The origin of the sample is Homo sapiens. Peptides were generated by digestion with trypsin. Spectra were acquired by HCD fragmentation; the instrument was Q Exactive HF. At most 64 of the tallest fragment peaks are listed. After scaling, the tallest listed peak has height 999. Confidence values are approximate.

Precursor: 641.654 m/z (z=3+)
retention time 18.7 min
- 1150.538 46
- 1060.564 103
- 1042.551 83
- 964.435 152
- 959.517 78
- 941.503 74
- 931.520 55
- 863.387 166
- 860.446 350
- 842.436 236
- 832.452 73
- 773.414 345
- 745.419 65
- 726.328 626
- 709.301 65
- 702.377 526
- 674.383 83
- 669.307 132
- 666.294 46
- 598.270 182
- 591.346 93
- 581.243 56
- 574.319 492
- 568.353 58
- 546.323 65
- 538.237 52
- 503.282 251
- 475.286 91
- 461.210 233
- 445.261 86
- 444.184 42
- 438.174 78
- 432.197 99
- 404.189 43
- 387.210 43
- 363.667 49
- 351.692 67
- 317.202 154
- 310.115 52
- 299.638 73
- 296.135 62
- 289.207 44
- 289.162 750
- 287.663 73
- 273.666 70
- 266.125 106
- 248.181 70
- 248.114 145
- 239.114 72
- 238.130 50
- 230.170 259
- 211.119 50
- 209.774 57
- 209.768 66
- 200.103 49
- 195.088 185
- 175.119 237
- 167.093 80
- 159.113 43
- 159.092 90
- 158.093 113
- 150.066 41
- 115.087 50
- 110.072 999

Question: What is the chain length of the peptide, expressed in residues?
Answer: 17 amino acid residues.

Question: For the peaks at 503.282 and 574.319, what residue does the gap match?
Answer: The spacing of 71.037 matches alanine (A), whose residue mass is 71.037.

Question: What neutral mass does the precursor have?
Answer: In daltons, 1921.940, from (m/z − 1.00728) × 3.

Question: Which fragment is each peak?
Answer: {"175.119": "y1 +R", "289.162": "y3 +GG", "404.189": "y4 +D", "461.210": "y5 +G", "598.270": "y6 +H", "299.638": "y6 2+", "669.307": "y7 +A", "726.328": "y8 +G", "363.667": "y8 2+", "863.387": "y9 +H", "432.197": "y9 2+", "964.435": "y10 +T", "1150.538": "y12 +SV", "317.202": "b1 +(+229.16)-S", "503.282": "b2 +W", "574.319": "b3 +A", "702.377": "b4 +Q", "773.414": "b5 +A", "860.446": "b6 +S", "959.517": "b7 +V", "1060.564": "b8 +T", "158.093": "y1-NH3", "444.184": "y5-NH3", "581.243": "y6-NH3", "709.301": "y8-NH3", "842.436": "b6-H2O", "941.503": "b7-H2O", "1042.551": "b8-H2O", "289.207": "a1", "475.286": "a2", "546.323": "a3", "674.383": "a4", "745.419": "a5", "832.452": "a6", "931.520": "a7", "167.093": "HG-CO internal", "195.088": "HG internal", "200.103": "AQ internal", "211.119": "TH-CO internal", "239.114": "TH internal", "266.125": "HGA internal", "296.135": "THG internal", "310.115": "HGD internal", "110.072": "Imm-H", "159.092": "Imm-W", "230.170": "whole tag"}

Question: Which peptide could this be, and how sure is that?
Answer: (+229.16)-SWAQASVTHGAHGDGGR
P(correct): 0.99